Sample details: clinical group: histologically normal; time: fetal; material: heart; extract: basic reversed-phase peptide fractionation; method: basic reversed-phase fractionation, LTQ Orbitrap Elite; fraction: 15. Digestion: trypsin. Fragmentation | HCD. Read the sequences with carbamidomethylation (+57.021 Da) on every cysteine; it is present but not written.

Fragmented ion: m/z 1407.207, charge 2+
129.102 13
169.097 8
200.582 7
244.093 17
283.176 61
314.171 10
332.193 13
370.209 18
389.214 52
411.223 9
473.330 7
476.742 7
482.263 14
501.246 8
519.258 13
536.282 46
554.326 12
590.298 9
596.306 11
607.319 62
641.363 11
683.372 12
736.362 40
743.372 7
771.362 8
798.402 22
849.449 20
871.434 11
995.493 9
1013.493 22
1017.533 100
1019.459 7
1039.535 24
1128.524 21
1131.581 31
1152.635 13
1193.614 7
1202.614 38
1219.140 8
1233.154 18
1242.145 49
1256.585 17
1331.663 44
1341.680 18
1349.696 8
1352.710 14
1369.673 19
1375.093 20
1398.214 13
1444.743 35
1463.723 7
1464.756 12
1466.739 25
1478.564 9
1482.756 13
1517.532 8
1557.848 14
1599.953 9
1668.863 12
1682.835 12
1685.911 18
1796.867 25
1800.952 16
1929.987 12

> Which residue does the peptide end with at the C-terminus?
The residue is lysine (K).

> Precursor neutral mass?
First m/z − 1.00728, then × 2: 2812.399 Da.

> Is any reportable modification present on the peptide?
Yes, the peptide bears deamidation on Q15.

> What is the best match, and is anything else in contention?
DQSPGKGTLEDQIIQ[Deamidated]ANPALEAFGNAK (99%)

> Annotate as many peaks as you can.
| m/z | ion |
|---|---|
| 129.102 | y1-H2O |
| 169.097 | internal PA |
| 244.093 | b2 |
| 283.176 | internal PGK |
| 314.171 | internal IQ[Deamidated]A |
| 332.193 | y3 |
| 370.209 | internal SPGK |
| 389.214 | y4 |
| 411.223 | internal PALE |
| 482.263 | internal PALEA |
| 519.258 | y5-NH3 |
| 536.282 | y5 |
| 590.298 | y6-NH3 |
| 607.319 | y6 |
| 736.362 | y7 |
| 743.372 | a8 |
| 771.362 | b8 |
| 849.449 | y8 |
| 995.493 | b10-H2O |
| 1013.493 | b10 |
| 1017.533 | y10 |
| 1039.535 | b20++ |
| 1128.524 | b11 |
| 1131.581 | y11 |
| 1193.614 | y23++ |
| 1202.614 | y12 |
| 1233.154 | y24-H2O++ |
| 1242.145 | y24++ |
| 1256.585 | b12 |
| 1331.663 | y13 |
| 1349.696 | y26++ |
| 1369.673 | b13 |
| 1398.214 | parent-H2O++ |
| 1444.743 | y14 |
| 1464.756 | b14-H2O |
| 1482.756 | b14 |
| 1557.848 | y15 |
| 1668.863 | y16-NH3 |
| 1682.835 | b16 |
| 1685.911 | y16 |
| 1796.867 | b17 |
| 1929.987 | y18 |